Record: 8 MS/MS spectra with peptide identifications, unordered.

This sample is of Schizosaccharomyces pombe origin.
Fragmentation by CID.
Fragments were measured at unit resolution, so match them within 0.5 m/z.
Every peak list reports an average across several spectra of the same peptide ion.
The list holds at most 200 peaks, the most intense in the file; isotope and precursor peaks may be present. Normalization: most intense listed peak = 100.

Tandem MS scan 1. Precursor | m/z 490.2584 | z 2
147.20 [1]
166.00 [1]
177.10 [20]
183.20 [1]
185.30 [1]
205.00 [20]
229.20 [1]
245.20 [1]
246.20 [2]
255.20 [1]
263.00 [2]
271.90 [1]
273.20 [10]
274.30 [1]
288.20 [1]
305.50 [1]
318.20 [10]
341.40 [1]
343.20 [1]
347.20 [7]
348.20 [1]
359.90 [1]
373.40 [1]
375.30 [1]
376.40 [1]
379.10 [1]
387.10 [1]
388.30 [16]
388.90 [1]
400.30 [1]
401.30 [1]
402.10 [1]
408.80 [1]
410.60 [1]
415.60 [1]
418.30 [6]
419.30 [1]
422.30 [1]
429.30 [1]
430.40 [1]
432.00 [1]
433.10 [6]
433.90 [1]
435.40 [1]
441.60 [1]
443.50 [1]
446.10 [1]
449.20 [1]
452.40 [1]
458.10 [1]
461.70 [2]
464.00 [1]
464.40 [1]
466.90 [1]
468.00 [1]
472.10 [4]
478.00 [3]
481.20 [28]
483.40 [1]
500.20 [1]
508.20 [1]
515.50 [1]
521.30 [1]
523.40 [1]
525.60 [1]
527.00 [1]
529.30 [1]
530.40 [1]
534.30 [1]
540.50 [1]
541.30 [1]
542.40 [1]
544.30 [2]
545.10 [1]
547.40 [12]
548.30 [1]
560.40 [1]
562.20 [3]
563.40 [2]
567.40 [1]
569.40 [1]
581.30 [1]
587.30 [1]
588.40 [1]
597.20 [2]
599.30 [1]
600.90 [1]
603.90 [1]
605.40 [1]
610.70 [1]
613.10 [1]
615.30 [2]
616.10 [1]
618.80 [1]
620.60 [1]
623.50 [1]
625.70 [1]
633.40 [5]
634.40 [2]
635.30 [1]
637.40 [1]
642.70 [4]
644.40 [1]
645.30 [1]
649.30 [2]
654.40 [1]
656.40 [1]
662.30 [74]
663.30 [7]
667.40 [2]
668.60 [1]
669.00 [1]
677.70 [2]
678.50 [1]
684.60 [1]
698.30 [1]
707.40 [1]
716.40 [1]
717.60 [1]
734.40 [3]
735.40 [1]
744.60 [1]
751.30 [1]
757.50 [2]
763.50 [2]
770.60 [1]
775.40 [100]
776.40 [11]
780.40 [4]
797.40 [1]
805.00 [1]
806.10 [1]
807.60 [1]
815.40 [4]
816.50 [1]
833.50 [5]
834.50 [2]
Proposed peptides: {"GFLDEATVK": 0.99}
Fragment annotation:
* 177.10 = a2
* 205.00 = b2
* 246.20 = y2
* 318.20 = b3
* 347.20 = y3
* 388.30 = y7^2
* 418.30 = y4
* 419.30 = y4+i
* 433.10 = b4
* 481.20 = parent-H2O^2
* 547.40 = y5
* 548.30 = y5+i
* 562.20 = b5
* 633.40 = b6
* 634.40 = b6+i
* 662.30 = y6
* 663.30 = y6+i
* 734.40 = b7
* 735.40 = b7+i
* 775.40 = y7
* 776.40 = y7+i
* 815.40 = b8-H2O
* 816.50 = b8-H2O+i
* 833.50 = b8
* 834.50 = b8+i

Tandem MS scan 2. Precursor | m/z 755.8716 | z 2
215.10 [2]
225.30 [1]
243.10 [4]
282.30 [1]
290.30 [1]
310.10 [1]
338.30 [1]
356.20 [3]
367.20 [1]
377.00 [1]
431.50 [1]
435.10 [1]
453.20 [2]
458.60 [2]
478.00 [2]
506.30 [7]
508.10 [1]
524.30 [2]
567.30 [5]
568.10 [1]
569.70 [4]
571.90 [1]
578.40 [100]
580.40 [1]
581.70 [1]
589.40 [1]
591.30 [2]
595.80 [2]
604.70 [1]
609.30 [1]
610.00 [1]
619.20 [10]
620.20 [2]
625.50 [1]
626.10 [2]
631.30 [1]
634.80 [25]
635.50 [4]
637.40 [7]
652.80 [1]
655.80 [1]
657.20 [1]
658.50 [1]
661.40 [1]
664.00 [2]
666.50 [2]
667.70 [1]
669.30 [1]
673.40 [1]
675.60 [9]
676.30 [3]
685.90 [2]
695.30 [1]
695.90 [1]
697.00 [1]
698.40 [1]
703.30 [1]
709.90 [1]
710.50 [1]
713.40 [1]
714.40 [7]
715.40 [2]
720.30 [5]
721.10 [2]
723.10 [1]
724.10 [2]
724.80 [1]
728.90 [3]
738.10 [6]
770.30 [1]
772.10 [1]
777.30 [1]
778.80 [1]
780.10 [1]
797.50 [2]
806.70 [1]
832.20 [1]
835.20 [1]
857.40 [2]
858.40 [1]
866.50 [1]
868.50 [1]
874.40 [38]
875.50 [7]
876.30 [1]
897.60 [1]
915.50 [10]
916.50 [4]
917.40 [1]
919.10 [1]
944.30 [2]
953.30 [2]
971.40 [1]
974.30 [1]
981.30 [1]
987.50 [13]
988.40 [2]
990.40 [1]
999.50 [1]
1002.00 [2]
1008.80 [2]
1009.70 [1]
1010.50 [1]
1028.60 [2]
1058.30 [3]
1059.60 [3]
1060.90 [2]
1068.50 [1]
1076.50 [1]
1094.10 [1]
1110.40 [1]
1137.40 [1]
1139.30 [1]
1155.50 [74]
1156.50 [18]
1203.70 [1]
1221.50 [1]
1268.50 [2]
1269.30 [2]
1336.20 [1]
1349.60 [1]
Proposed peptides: {"ELLPAIC[Carbamidomethyl]FNYDR": 0.99}
Fragment annotation:
* 243.10 = b2
* 356.20 = b3
* 506.30 = b5-H2O
* 524.30 = b5
* 567.30 = y4
* 578.40 = y9^2
* 619.20 = b6-H2O
* 620.20 = b6-H2O+i
* 634.80 = y10^2
* 637.40 = b6
* 714.40 = y5
* 715.40 = y5+i
* 797.50 = b7
* 874.40 = y6
* 875.50 = y6+i
* 987.50 = y7
* 988.40 = y7+i
* 1155.50 = y9
* 1156.50 = y9+i

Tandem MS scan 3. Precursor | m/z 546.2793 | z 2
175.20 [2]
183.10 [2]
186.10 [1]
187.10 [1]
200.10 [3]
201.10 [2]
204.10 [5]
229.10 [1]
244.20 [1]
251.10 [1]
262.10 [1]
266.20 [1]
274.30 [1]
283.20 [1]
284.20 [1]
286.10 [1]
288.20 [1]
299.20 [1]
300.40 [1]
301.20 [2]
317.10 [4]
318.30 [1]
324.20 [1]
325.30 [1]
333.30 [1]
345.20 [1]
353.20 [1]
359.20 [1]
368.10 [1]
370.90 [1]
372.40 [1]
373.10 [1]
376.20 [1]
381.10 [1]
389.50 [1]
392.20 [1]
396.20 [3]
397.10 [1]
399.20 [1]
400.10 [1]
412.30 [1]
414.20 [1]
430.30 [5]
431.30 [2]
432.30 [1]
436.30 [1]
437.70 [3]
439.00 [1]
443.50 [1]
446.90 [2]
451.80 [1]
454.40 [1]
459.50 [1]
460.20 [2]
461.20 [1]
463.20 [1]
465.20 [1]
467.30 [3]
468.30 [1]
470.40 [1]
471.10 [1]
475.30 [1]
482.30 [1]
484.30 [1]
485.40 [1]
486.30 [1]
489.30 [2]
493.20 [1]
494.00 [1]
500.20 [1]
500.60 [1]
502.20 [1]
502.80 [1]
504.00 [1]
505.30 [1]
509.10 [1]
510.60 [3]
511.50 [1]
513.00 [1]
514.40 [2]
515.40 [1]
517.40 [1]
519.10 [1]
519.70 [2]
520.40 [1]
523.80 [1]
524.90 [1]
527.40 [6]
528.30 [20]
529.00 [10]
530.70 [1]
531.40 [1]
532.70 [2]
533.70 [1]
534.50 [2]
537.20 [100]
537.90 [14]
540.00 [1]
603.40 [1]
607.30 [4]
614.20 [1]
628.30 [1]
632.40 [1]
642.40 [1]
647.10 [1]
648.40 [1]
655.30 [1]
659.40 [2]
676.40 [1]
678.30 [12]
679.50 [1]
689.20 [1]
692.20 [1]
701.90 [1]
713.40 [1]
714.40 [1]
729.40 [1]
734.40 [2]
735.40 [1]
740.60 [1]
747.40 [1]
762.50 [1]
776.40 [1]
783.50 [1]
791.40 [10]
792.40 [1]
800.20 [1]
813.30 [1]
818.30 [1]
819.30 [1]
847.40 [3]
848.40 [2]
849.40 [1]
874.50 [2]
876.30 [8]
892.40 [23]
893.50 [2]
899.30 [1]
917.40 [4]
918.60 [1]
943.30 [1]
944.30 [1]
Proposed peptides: {"AQTLAM[Oxidation]DAVR": 0.99}
Fragment annotation:
* 175.20 = y1
* 200.10 = b2
* 437.70 = y8-H2O^2
* 446.90 = y8^2
* 460.20 = y4
* 461.20 = y4+i
* 467.30 = b5-H2O
* 468.30 = b5-H2O+i
* 537.20 = parent-H2O^2
* 607.30 = y5
* 678.30 = y6
* 791.40 = y7
* 792.40 = y7+i
* 892.40 = y8
* 893.50 = y8+i
* 917.40 = b9
* 918.60 = b9+i

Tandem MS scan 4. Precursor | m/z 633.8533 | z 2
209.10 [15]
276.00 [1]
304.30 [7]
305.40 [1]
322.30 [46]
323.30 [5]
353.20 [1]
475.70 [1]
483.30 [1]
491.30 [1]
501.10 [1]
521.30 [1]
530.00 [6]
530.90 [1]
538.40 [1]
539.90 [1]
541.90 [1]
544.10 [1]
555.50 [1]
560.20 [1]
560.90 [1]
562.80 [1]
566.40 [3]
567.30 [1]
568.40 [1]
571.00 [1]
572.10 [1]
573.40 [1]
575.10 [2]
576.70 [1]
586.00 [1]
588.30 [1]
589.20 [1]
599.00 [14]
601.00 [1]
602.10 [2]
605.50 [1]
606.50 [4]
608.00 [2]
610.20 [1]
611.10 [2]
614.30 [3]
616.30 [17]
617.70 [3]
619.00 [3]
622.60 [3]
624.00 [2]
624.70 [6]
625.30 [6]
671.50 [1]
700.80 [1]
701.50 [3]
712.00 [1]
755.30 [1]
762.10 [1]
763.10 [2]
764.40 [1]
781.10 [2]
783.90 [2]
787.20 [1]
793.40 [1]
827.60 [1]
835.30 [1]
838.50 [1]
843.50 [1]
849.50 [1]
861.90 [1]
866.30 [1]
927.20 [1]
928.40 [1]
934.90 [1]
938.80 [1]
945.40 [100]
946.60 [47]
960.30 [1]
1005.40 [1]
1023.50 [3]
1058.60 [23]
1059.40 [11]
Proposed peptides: {"AHLPFPVNFPK": 0.99}
Fragment annotation:
* 209.10 = b2
* 304.30 = b3-H2O
* 322.30 = b3
* 530.00 = y9^2
* 566.40 = b5
* 567.30 = b5+i
* 624.70 = parent-H2O^2
* 701.50 = y6
* 945.40 = y8
* 946.60 = y8+i
* 1023.50 = b9
* 1058.60 = y9
* 1059.40 = y9+i

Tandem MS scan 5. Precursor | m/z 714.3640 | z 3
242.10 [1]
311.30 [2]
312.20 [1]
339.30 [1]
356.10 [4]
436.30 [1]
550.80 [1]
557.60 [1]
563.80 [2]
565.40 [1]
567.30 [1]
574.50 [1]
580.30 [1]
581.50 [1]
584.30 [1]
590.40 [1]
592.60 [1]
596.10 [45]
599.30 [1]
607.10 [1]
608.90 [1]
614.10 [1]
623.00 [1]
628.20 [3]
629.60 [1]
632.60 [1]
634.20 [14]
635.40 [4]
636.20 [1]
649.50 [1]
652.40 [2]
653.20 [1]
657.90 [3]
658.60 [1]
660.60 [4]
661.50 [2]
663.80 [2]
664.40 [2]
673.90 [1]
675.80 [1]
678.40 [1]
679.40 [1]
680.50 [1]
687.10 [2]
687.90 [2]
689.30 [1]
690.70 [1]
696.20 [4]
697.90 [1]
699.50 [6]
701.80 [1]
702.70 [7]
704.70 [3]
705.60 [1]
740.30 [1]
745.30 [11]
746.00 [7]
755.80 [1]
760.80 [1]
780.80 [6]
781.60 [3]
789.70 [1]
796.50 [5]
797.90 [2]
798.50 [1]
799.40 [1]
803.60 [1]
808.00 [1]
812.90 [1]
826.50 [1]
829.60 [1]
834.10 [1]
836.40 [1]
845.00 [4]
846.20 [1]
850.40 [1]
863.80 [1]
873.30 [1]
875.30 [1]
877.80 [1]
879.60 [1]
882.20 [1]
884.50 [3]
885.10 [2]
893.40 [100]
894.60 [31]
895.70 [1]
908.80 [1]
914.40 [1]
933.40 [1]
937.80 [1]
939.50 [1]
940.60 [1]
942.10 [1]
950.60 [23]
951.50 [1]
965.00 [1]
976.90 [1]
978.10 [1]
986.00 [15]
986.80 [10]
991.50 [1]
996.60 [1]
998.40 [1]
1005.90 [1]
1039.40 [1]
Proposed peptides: {"GLANPQAYNSSVLLNWHEK": 0.99}
Fragment annotation:
* 356.10 = b4
* 596.10 = y15^3
* 634.20 = y16^3 or b7-H2O
* 657.90 = y17^3
* 663.80 = y11^2
* 745.30 = y12^2
* 780.80 = y13^2
* 845.00 = y14^2
* 884.50 = y15-H2O^2
* 893.40 = y15^2
* 950.60 = y16^2
* 986.00 = y17^2

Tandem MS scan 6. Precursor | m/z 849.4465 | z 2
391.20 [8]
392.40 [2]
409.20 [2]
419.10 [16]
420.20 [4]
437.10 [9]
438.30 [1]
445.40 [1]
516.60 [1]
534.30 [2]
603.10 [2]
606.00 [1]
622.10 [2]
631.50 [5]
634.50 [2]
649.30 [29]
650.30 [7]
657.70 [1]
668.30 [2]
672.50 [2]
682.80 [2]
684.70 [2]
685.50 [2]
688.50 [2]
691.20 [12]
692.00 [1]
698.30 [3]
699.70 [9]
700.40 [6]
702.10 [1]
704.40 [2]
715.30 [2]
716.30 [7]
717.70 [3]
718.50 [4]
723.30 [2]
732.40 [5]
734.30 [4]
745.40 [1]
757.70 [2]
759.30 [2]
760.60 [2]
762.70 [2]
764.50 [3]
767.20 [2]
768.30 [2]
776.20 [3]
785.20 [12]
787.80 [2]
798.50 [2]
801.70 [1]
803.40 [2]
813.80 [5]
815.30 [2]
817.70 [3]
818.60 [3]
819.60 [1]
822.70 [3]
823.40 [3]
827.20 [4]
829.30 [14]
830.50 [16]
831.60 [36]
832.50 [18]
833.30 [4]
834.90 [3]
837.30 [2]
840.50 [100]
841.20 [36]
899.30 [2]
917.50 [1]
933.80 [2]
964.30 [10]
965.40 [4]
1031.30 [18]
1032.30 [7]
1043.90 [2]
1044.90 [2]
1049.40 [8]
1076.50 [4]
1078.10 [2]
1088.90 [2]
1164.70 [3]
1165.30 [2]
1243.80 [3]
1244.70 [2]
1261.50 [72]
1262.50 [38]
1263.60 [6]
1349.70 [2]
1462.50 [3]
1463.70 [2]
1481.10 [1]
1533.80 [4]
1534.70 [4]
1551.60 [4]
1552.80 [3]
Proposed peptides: {"EGLHPSLISDGFNLAK": 0.99}
Fragment annotation:
* 419.10 = b4-H2O
* 420.20 = b4-H2O+i
* 437.10 = b4
* 438.30 = b4+i
* 603.10 = b6-H2O
* 649.30 = y6
* 650.30 = y6+i
* 699.70 = y13^2
* 716.30 = b7-H2O
* 734.30 = b7
* 785.20 = y15^2
* 829.30 = b8-H2O
* 840.50 = parent-H2O^2
* 841.20 = parent-NH3^2
* 964.30 = y9
* 965.40 = y9+i
* 1031.30 = b10-H2O
* 1032.30 = b10-H2O+i
* 1049.40 = b10
* 1261.50 = y12
* 1262.50 = y12+i
* 1533.80 = b15-H2O
* 1551.60 = b15

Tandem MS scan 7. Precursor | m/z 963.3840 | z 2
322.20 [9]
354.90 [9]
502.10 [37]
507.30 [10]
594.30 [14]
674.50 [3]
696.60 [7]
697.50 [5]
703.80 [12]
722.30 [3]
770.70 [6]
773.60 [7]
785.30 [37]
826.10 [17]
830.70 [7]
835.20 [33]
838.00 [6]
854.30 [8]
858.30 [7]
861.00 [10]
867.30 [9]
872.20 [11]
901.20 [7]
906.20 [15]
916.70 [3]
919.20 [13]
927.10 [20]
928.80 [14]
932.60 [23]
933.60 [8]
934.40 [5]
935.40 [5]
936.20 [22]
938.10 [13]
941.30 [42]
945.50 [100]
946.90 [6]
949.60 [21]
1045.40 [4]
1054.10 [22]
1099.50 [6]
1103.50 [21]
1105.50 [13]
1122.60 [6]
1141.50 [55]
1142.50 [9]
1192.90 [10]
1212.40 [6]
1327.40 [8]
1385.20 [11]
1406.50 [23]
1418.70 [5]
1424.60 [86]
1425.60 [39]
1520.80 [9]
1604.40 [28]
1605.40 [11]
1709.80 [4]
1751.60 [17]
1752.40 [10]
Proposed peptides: {"C[Pyro-carbamidomethyl]NPFPDASTDDESGQFR": 0.99}
Fragment annotation:
* 322.20 = y2
* 502.10 = b4
* 507.30 = y4
* 594.30 = y5
* 703.80 = y13-H2O^2
* 785.30 = b7
* 835.20 = y15^2
* 854.30 = b8-H2O
* 872.20 = b8
* 935.40 = y8-H2O
* 1141.50 = y10
* 1142.50 = y10+i
* 1212.40 = y11
* 1327.40 = y12
* 1406.50 = y13-H2O
* 1424.60 = y13
* 1425.60 = y13+i
* 1751.60 = b16
* 1752.40 = b16+i

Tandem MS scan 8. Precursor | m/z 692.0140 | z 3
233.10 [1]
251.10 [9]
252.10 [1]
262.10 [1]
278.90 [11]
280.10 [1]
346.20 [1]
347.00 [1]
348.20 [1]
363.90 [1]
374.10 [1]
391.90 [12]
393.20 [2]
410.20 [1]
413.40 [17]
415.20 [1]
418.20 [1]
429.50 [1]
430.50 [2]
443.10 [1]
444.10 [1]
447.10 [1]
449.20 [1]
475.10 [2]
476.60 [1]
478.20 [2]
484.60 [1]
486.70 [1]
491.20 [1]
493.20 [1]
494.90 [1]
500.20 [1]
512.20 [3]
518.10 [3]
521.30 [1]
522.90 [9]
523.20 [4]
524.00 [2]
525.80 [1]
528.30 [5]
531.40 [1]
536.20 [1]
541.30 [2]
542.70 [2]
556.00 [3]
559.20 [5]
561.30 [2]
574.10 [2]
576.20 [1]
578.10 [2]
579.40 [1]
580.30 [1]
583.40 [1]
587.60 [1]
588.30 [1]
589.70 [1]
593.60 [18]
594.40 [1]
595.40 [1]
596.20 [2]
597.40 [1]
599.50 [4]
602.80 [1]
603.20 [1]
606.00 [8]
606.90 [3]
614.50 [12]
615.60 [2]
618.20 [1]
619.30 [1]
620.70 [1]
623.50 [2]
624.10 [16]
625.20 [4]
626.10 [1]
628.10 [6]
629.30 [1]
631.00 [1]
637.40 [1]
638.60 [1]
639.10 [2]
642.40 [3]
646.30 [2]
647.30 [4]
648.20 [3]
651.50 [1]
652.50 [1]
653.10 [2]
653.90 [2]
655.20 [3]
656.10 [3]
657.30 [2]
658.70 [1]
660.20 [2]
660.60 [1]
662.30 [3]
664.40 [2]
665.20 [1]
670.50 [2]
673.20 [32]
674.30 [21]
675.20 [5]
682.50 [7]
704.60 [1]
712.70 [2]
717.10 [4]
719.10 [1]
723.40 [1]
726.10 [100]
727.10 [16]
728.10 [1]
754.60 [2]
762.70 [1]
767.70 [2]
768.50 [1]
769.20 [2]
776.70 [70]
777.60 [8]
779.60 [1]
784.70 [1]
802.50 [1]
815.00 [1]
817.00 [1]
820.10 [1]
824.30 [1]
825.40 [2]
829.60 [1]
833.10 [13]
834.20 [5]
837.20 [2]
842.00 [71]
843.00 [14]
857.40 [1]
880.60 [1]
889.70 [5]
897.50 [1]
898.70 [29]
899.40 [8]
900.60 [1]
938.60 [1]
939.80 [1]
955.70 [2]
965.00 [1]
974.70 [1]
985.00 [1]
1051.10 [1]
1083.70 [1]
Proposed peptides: {"DYLMTPVGNPEGADKPNKK": 0.99}
Fragment annotation:
* 251.10 = a2
* 278.90 = b2
* 391.90 = b3
* 522.90 = b4
* 606.00 = b5-H2O
* 606.90 = b5-H2O+i
* 614.50 = y5
* 615.60 = y5+i
* 624.10 = b5
* 625.20 = b5+i
* 673.20 = b13^2
* 726.10 = y14^2
* 776.70 = y15^2
* 833.10 = y16-H2O^2 or y16-NH3^2
* 842.00 = y16^2
* 898.70 = y17^2